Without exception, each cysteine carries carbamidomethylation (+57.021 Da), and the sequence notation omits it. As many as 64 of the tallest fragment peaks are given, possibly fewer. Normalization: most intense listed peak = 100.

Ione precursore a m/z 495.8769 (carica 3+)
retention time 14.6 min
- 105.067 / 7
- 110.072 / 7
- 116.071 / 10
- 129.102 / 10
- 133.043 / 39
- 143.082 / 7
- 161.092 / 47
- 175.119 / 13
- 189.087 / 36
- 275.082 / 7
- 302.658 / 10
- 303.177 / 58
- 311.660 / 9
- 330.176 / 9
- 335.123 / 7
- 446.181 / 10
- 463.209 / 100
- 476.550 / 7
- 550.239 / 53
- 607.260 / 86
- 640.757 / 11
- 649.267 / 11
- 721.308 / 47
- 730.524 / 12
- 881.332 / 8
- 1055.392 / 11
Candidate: TSK(gg)SSCNGSCGAR (prob. 99%)
Precursor mass error: -0.5 ppm; Cleavages seen: 9 of 12; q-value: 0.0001; Organism: Mus musculus; Neutral mass: 1484.609 Da; Order not shown by the fragments: T1-S2, G11-A12
Interpreted peaks: [(175.119, "y1"), (303.177, "y3"), (463.209, "y4"), (550.239, "y5"), (607.260, "y6"), (721.308, "y7"), (881.332, "y8"), (1055.392, "y10"), (649.267, "y11++"), (189.087, "b2"), (446.181, "y4-NH3"), (640.757, "y11-NH3++"), (161.092, "a2"), (275.082, "CN internal"), (330.176, "SK(gg) internal"), (133.043, "immonium C(cam)")]

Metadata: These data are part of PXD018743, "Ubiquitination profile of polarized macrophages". The sample comes from Mus musculus. Urea lysis, DTT reduction, iodoacetamide alkylation, trypsin digestion, C18 desalting, K-ε-GG antibody enrichment (PTMScan); nanoLC on 30 cm C18 column, Q Exactive Plus data-dependent top 10, positive mode. Conditions of this sample: material: macrophages; treatment: vehicle (PBS); extract: K-ε-GG ubiquitin remnant peptide enrichment. Peptides were produced with trypsin as the protease. Tandem mass spectra were obtained by HCD.